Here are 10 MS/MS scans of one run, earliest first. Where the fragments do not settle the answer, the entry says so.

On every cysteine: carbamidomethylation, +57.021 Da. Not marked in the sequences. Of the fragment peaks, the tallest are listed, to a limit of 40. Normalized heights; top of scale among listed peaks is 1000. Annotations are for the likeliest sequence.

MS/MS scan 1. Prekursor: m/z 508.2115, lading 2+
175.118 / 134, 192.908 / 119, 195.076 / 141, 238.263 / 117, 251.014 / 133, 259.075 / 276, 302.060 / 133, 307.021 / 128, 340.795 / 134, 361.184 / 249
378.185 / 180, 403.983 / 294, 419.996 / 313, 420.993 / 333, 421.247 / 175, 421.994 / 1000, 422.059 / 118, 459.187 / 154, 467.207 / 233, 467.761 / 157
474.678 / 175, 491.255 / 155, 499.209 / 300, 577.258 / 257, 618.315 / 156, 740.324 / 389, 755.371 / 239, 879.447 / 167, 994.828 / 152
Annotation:
* 175.118 = y1
* 361.184 = y3
* 577.258 = y5
* 740.324 = y6
* 459.187 = y4-17
* 259.075 = b2-17
* 499.209 = prec-18^2+
Candidate sequences:
1. QM(+15.99)YTDGER - 85%
2. other - 15%
Modified residues: oxidation on M2; Bond coverage: 4 of 7

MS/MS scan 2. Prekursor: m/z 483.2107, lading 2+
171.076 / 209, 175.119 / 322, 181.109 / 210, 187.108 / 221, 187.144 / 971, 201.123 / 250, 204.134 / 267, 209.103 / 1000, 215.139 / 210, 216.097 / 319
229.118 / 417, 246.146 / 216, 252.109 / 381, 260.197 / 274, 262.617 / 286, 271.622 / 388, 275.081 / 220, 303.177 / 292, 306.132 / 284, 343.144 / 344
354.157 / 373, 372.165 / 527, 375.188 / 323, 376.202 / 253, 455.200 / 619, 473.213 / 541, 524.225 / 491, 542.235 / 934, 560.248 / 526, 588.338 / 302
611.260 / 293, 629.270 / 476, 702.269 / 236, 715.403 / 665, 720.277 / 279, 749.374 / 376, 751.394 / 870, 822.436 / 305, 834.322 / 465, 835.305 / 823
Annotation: nothing assigned
Candidate sequences: no peptide assigned

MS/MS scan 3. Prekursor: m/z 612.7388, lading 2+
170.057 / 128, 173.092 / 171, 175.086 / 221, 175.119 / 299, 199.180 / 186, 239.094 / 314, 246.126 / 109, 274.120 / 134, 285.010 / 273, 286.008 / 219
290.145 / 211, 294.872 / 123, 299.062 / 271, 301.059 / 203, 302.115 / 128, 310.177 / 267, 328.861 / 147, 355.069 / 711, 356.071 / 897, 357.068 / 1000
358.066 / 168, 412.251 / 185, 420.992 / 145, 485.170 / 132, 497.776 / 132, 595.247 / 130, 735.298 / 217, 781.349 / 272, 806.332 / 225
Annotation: nothing assigned
Candidate sequences: unknown

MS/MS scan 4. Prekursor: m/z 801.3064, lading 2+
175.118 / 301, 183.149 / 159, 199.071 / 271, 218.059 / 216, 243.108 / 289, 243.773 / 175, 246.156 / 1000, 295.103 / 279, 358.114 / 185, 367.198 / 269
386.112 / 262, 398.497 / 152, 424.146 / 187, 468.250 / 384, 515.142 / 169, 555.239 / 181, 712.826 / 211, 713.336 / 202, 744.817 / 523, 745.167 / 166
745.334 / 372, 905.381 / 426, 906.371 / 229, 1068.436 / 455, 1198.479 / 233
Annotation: nothing assigned
Candidate sequences: not identified

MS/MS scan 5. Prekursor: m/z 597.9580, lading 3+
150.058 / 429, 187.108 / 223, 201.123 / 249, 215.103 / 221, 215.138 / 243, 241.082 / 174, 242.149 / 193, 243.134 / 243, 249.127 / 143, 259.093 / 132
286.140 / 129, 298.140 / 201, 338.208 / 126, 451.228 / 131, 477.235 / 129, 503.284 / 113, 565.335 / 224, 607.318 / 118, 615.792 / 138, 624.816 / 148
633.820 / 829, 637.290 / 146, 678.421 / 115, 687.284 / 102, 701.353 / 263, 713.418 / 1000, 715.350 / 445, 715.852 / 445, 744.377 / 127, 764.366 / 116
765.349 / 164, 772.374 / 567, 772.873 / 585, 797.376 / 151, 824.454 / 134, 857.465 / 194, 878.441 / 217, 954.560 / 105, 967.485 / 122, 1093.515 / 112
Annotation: nothing assigned
Candidate sequences: not identified

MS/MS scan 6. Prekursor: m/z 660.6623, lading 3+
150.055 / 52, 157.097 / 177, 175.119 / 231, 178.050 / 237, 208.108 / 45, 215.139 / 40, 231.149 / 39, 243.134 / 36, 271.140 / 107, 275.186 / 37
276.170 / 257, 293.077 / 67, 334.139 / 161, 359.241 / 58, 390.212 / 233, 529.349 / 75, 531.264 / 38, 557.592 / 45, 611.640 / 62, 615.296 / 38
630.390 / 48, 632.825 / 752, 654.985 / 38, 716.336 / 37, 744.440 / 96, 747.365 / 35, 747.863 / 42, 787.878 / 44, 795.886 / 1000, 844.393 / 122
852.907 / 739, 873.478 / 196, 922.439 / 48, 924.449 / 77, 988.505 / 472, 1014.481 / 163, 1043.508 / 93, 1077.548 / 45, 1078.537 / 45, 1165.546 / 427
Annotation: nothing assigned
Candidate sequences: no confident match

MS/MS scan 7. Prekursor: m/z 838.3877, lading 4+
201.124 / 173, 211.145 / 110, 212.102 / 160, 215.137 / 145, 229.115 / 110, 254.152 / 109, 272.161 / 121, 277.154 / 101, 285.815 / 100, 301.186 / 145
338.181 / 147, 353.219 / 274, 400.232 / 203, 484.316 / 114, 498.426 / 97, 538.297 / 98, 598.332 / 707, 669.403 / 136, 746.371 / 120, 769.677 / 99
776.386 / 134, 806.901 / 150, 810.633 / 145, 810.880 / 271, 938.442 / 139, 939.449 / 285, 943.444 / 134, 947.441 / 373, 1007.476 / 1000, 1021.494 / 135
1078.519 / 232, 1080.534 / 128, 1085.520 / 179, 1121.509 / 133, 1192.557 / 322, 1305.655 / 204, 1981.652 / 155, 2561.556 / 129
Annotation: nothing assigned
Candidate sequences: unidentified
Several fragments fit a peptide of similar m/z: GLTVLNAPGTIDADYR (2+), giving b3 272.161, y2 338.181, b5 484.316, y9 1007.476, y10 1078.519, y11 1192.557

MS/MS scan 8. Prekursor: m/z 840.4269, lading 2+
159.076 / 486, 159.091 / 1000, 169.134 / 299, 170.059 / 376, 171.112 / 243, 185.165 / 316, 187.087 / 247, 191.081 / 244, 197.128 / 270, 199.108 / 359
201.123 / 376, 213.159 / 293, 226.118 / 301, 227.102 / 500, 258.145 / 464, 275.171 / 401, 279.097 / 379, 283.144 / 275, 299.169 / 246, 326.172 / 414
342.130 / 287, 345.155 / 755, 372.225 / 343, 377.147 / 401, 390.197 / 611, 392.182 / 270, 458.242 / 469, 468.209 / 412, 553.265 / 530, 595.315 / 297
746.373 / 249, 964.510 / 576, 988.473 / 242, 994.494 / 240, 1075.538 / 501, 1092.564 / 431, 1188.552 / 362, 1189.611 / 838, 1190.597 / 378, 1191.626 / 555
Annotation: nothing assigned
Candidate sequences: no reliable match

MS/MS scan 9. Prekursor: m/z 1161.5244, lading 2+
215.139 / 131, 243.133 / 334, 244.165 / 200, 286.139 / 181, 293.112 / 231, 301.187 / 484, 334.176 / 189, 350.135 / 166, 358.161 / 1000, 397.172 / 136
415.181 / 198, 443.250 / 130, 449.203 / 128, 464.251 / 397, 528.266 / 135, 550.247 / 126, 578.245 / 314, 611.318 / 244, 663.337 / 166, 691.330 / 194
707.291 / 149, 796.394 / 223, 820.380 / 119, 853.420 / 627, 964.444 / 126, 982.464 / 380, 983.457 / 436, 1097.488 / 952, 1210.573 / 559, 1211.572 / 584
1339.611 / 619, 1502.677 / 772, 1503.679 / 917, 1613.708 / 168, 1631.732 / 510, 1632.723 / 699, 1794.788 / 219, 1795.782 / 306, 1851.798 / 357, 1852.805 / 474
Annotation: nothing assigned
Candidate sequences: unassigned

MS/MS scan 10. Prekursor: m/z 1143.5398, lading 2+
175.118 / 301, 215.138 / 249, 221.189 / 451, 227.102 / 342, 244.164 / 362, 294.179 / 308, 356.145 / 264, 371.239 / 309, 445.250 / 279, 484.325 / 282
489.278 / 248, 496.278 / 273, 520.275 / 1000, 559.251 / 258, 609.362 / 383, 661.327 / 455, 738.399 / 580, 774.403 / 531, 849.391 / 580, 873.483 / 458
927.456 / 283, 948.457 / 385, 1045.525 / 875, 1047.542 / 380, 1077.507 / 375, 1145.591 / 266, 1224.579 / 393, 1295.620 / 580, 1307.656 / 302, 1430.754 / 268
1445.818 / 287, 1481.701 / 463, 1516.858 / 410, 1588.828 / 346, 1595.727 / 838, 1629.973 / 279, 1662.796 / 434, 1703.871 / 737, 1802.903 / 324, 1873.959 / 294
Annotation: nothing assigned
Candidate sequences: no reliable match

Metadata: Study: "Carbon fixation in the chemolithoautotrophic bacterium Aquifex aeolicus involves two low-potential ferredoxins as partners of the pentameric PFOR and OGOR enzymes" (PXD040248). The sample was taken from Aquifex aeolicus. Sample details: strain: VF5; material: cells; medium: SME mineral medium with thiosulfate under H2/CO2; time: late exponential phase; extract: total protein extract (5% SDS), S-Trap digestion. Digestion was done with trypsin. Setup: Q Exactive, HCD.